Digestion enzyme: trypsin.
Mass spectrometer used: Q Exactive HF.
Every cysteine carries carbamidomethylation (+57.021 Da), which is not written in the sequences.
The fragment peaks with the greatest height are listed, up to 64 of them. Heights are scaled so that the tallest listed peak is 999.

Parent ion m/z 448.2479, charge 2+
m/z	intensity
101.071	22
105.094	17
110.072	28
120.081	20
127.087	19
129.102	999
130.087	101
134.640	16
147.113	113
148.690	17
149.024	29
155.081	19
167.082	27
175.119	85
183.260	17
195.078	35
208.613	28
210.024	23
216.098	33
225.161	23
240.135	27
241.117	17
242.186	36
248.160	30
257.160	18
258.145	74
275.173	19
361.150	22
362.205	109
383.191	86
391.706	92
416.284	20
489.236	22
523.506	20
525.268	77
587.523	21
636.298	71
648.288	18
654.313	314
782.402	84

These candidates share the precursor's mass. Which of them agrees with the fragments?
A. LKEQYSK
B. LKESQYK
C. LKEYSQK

LKEYSQK, choice C. How many b and y ions match? 6 for A, 6 for B and 8 for C.

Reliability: 99%
Interpreted peaks: [(101.071, "imm(Q)"), (129.102, "y1-H2O"), (130.087, "y1-NH3"), (147.113, "y1"), (216.098, "internal SQ"), (225.161, "b2-NH3"), (242.186, "b2"), (257.160, "y2-H2O"), (258.145, "y2-NH3"), (275.173, "y2"), (362.205, "y3"), (383.191, "y6-NH3++"), (391.706, "y6++"), (525.268, "y4"), (636.298, "y5-H2O"), (654.313, "y5"), (782.402, "y6")]